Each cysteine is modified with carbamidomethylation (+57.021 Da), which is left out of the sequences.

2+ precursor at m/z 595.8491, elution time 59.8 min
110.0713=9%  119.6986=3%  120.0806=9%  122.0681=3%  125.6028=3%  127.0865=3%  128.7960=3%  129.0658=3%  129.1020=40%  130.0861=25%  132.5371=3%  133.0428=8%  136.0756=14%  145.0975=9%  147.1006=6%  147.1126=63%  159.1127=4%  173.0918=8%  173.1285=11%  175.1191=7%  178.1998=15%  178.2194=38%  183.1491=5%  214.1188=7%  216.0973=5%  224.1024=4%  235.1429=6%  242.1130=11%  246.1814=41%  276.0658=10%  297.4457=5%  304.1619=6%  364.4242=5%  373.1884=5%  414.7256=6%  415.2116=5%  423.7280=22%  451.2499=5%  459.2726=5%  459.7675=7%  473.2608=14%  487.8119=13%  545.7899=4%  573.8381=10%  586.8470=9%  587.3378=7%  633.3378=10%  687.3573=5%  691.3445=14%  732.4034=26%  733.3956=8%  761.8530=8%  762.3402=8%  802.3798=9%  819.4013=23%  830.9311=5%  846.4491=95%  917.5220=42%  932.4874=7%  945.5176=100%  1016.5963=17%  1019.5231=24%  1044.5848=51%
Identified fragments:
y1 147.1126
y2 246.1814
y8++ 487.8119
b5 633.3378
b6 732.4034
b7 846.4491
b7++ 423.7280
b8 945.5176
b8++ 473.2608
b9 1044.5848
y1-H2O 129.1020
y1-NH3 130.0861
b7-H2O++ 414.7256
b7-NH3++ 415.2116
a8 917.5220
a9 1016.5963
precursor-H2O++ 586.8470
precursor-NH3++ 587.3378
internal-VN 214.1188
imm F 120.0806
Rank 1: TDRFLVNVVK
Match probability: 0.99
PTMs: none
Elemental formula: C54H91N15O15
Theoretical neutral mass: 1189.6819 Da
Precursor mass error: +1.5 ppm
Intensity explained: 63%
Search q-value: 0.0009
Measured neutral mass: 1189.684 Da

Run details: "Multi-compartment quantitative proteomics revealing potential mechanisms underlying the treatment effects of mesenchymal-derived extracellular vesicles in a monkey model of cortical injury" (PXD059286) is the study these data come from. Organism(s): Macaca mulatta. Conditions of this sample: material: depleted plasma; health: cortical injury of primary motor cortex; time: 14 days after injury (before second infusion). Digestion was done with trypsin. Instrument used: Orbitrap Fusion Lumos. Fragmentation used: HCD.